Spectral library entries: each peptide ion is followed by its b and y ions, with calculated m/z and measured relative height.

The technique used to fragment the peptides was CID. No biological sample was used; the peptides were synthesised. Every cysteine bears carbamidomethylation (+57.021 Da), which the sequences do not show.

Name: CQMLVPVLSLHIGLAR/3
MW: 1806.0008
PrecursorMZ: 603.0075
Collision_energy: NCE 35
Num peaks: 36
175.1190 1 y1
180.1237 1 y3^2
246.1561 1 y2
265.1765 1 y5^2
289.0965 14 b2
333.7059 3 y6^2
359.2401 2 y3
390.2480 1 y7^2
416.2616 10 y4
420.1370 11 b3
433.7640 3 y8^2
490.3060 7 y9^2
529.3456 8 y5
533.2211 9 b4
588.3666 100 y11^2
632.2895 7 b5
637.9008 39 y12^2
639.8385 2 b11^2
666.4045 9 y6
694.4428 36 y13^2
696.3806 4 b12^2
729.3422 1 b6
759.9631 72 y14^2
779.4886 4 y7
781.4333 2 b14^2
816.9518 2 b15^2
823.9924 1 y15^2
828.4106 1 b7
866.5207 6 y8
941.4947 1 b8
979.6047 4 y9
1028.5267 1 b9
1078.6731 1 y10
1141.6108 1 b10
1175.7260 4 y11
1274.7943 1 y12

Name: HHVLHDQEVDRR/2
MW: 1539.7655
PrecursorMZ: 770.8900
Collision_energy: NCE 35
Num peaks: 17
275.1251 7 b2
331.2201 31 y2
374.1935 6 b3
487.2776 4 b4
624.3365 3 b5
633.8311 16 y10^2
674.3580 33 y5
683.8342 12 b11^2
739.3634 100 b6
802.4166 47 y6
867.4220 10 b7
917.4435 3 y7
996.4646 2 b8
1054.5024 2 y8
1167.5865 4 y9
1210.5599 85 b10
1366.6610 15 b11

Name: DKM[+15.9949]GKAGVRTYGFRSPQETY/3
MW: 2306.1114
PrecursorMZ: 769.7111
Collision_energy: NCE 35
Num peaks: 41
244.1292 4 b2
283.1288 6 y2
324.1627 1 b6^2
391.1646 5 b3
402.2076 2 b8^2
412.1714 2 y3
448.1860 3 b4
480.2582 4 b9^2
514.2458 3 y8^2
540.2300 2 y4
576.2810 4 b5
612.3137 30 b11^2
624.2882 3 y10^2
637.2828 11 y5
647.3181 13 b6
674.8120 6 y11^2
704.3396 15 b7
714.3586 10 b13^2
724.3148 19 y6
792.4092 7 b14^2
802.3968 3 y13^2
803.4080 3 b8
830.9075 32 y14^2
866.4261 32 y15^2
880.4159 4 y7
884.4516 7 b16^2
930.4736 12 y16^2
948.4809 9 b17^2
958.9843 100 y17^2
959.5091 100 b9
1013.0022 14 b18^2
1027.4844 35 y8
1032.5020 52 y18^2
1060.5568 2 b10
1063.5260 9 b19^2
1084.5059 5 y9
1096.5494 3 y19^2
1223.6201 1 b11
1247.5691 1 y10
1280.6416 2 b12
1348.6168 2 y11